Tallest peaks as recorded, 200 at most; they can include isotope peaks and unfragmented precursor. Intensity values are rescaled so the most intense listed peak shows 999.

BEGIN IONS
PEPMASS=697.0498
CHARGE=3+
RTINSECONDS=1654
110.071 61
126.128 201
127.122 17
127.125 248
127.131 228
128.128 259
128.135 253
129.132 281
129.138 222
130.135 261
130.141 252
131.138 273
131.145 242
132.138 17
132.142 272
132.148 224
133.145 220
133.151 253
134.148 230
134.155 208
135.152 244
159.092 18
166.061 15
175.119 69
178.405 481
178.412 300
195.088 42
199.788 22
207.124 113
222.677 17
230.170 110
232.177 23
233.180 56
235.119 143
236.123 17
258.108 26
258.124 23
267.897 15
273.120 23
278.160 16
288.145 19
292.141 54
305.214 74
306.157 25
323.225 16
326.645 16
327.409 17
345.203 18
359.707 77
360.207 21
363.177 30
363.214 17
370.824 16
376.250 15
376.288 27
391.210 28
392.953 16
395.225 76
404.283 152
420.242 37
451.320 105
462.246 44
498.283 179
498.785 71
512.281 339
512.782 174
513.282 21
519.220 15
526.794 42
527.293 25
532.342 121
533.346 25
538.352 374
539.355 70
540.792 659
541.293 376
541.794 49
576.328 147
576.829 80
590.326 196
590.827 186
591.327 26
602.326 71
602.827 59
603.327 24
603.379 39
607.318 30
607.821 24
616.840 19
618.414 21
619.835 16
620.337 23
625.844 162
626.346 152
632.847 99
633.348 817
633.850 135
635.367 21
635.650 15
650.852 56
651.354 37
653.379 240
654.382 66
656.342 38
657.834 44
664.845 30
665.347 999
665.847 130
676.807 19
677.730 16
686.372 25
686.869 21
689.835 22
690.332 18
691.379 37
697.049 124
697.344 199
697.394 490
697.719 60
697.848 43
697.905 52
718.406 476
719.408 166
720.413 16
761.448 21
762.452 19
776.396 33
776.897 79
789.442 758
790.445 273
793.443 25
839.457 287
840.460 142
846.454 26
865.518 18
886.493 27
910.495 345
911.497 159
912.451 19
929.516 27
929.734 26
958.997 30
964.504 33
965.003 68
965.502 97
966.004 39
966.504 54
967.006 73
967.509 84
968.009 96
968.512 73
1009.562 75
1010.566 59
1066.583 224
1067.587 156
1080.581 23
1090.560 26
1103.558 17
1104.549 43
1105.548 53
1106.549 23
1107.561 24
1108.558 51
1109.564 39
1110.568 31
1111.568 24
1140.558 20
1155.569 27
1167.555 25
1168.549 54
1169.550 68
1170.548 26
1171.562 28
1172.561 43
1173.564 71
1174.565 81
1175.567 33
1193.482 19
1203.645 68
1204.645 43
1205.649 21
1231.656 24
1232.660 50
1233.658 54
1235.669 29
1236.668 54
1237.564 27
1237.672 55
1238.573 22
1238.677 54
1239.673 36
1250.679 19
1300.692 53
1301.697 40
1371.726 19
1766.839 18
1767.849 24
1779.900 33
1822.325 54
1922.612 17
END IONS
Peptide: [TMTpro]-VQADAPHGVAWDSK[TMTpro] [high, 99%]
Molecular formula: C81[13C]14H147N21[15N]4O27
Intensity explained: 63%
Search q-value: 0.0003
Source protein: Ubiquitin carboxyl-terminal hydrolase 7 (USP7, Q93009)
Position in protein: 195-208
Specificity: one end was not made by the enzyme
Residues whose order the peaks leave open: none
Peak annotations:
110.07 → imm. H
126.13 → reporter ion
127.12 → reporter ion
127.13 → reporter ion
127.13 → reporter ion
128.13 → reporter ion
128.14 → reporter ion
129.13 → reporter ion
129.14 → reporter ion
130.14 → reporter ion
130.14 → reporter ion
131.14 → reporter ion
131.15 → reporter ion
132.14 → reporter ion
132.14 → reporter ion
132.15 → reporter ion
133.15 → reporter ion
133.15 → reporter ion
134.15 → reporter ion
134.16 → reporter ion
135.15 → reporter ion
159.09 → imm. W
195.09 → HG internal
207.12 → PH-CO internal
235.12 → PH internal
236.12 → PH internal isotope
258.11 → ADA internal
258.12 → AW internal
292.14 → PHG internal
305.21 → tag ion
306.16 → APH internal
363.18 → APHG internal
376.29 → a1
391.21 → PHGV internal
404.28 → b1
451.32 → y1
462.25 → PHGVA internal
512.28 → b7 2+
512.78 → b7 2+ isotope
513.28 → b7 2+ 2nd isotope
532.34 → b2
533.35 → b2 isotope
538.35 → y2
539.36 → y2 isotope
540.79 → b8 2+
541.29 → b8 2+ isotope
541.79 → b8 2+ 2nd isotope
590.33 → b9 2+
590.83 → b9 2+ isotope
591.33 → b9 2+ 2nd isotope
602.33 → y8 2+
602.83 → y8 2+ isotope
603.33 → y8 2+ 2nd isotope
603.38 → b3
616.84 → b10-H2O 2+
625.84 → b10 2+
626.35 → b10 2+ isotope
635.37 → y3-H2O
650.85 → y9 2+
651.35 → y9 2+ isotope
653.38 → y3
654.38 → y3 isotope
686.37 → y10 2+
686.87 → y10 2+ isotope
691.38 → p-NH3 3+
697.05 → p 3+
718.41 → b4
719.41 → b4 isotope
720.41 → b4 2nd isotope
761.45 → a5
762.45 → a5 isotope
776.40 → b12 2+
789.44 → b5
790.45 → b5 isotope
839.46 → y4
840.46 → y4 isotope
886.49 → b6
910.50 → y5
911.50 → y5 isotope
1009.56 → y6
1010.57 → y6 isotope
1066.58 → y7
1067.59 → y7 isotope
1080.58 → b8
1203.65 → y8
1204.65 → y8 isotope
1205.65 → y8 2nd isotope
1232.66 → b10-H2O
1233.66 → b10-NH3
1250.68 → b10
1300.69 → y9
1301.70 → y9 isotope
1371.73 → y10

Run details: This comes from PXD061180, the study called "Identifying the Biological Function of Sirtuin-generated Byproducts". Sample source (organism): Homo sapiens. Digestion was done with trypsin. Acquired on Orbitrap Fusion Lumos with HCD.